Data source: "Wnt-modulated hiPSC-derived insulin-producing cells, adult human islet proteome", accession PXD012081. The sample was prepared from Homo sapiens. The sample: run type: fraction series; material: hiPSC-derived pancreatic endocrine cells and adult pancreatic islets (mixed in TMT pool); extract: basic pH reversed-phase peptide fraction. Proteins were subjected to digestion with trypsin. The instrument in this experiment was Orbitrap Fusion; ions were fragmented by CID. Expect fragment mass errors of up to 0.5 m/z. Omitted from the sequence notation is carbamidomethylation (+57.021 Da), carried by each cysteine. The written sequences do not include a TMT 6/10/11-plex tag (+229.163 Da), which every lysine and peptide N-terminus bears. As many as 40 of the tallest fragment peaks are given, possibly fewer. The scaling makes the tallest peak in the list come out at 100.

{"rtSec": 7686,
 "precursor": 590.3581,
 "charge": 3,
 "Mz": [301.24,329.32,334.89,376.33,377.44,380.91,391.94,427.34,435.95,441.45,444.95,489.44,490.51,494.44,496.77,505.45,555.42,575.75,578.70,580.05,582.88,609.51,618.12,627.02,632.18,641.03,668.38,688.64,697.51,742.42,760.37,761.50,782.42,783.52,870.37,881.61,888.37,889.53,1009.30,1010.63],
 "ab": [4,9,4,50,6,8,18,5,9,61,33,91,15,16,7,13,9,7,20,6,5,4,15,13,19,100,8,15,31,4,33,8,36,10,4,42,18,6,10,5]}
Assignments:
- y1 +K, 376.33
- y2 +L, 489.44
- y5 +N[+0.9840]GV, 760.37
- y5^2, 380.91
- y6^2 +Q, 444.95
- y7^2 +V, 494.44
- b1 +V, 329.32
- b3 +PE, 555.42
- b4 +L, 668.38
- b4^2, 334.89
- b5 +N, 782.42
- b5^2, 391.94
- b6 +V, 881.61
- b6^2, 441.45
- b7^2 +Q, 505.45
- b10^2 +N[+0.9840]GV, 641.03
- b11^2 +L, 697.51
- y5-H2O, 742.42
- b10-H2O^2, 632.18
- b11-H2O^2, 688.64
- a1, 301.24
- y1 isotope, 377.44
- y2 isotope, 490.51
- y5 isotope, 761.50
- b5 isotope, 783.52
Top hit: VPELNVQN[+0.9840]GVLK (confidence 95%)
Calculated mass: 1768.0500 Da | Intensity explained: 83% | Bonds covered: 8 of 11 | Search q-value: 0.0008 | Taxon: Homo sapiens | Measured neutral mass: 1768.052 Da